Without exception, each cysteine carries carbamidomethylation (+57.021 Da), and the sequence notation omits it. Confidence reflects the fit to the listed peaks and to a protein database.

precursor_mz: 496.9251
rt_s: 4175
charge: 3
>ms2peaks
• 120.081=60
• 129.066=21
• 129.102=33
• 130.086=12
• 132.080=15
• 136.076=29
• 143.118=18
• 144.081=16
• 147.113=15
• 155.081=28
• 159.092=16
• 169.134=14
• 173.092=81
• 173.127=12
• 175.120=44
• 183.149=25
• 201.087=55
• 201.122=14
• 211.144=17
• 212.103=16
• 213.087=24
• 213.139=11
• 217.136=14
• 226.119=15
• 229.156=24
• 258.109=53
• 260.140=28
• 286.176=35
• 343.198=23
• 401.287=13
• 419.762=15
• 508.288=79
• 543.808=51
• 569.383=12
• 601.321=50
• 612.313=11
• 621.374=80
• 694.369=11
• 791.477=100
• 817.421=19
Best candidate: TWDIRPFAPTER
Reliability: 90%
Modified residues: none | Calculated mass: 1487.7521 Da | Mass error: +0.9 ppm | Share of listed intensity explained: 23% | Bond coverage: 5 of 11 | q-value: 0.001
Annotation: 120.081 -> imm. F, 159.092 -> imm. W, 175.120 -> y1, 260.140 -> a2, 543.808 -> y9²⁺, 601.321 -> y10²⁺, 694.369 -> y11²⁺, 817.421 -> y7

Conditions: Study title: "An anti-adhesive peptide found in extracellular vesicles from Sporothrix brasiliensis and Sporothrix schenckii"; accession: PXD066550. The material is from Sporothrix sp. Extracellular vesicles were isolated from two sporotrichosis agents, Sporothrix brasiliensis and Sporothrix schenckii, grown on solid medium, and their protein cargo was characterised by label-free proteomics to find shared and species-specific components. Three biological replicates per species were run, mostly in technical duplicate. Proteolysis was carried out with trypsin. Spectra were acquired by HCD fragmentation; the instrument was Orbitrap Exploris 480.